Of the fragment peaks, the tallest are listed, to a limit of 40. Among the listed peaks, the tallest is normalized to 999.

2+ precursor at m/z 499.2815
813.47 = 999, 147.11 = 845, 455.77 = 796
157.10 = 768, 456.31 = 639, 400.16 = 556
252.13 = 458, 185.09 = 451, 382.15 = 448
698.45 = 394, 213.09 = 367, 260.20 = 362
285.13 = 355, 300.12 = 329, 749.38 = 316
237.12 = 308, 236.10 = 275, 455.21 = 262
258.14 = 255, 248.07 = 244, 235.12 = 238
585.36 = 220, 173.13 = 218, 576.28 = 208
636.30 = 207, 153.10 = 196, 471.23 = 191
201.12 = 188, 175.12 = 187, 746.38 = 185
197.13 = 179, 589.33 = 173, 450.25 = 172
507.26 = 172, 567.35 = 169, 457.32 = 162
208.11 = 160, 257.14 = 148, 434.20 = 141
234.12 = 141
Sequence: SPDLEPVLK
Confidence: confident, 99%
Mods: none | Chemical formula: C45H76N10O15 | Monoisotopic mass: 996.5492 Da | Backbone bonds with an ion: 6 of 8 | From protein: Kininogen-1 (Kng1, O08677) | Residues: 152-160 | Protein's organism: Mus musculus | Observed mass: 996.548 Da | Order not fixed by the main ion series: E5-V7
Fragment ions:
ion	m/z
y7	813.47
y1	147.11
y8 2+	455.77
a2	157.10
b2	185.09
y6	698.45
int. PD	213.09
y2	260.20
b3	300.12
int. PDLE	455.21
y5	585.36
int. PV	197.13
y5-H2O	567.35

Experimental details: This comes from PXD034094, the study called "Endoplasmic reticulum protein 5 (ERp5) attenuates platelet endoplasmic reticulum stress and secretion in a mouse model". Sampled organism(s): Mus musculus. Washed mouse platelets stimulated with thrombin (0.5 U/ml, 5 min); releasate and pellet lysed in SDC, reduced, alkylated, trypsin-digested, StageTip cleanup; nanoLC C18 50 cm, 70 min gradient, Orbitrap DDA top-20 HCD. Sample details: genotype: wild type; material: platelet releasate; treatment: thrombin 0.5 U/ml; time: 5 min; sex: male. Digestion protease: trypsin. Data were collected with HCD fragmentation on Q Exactive HF.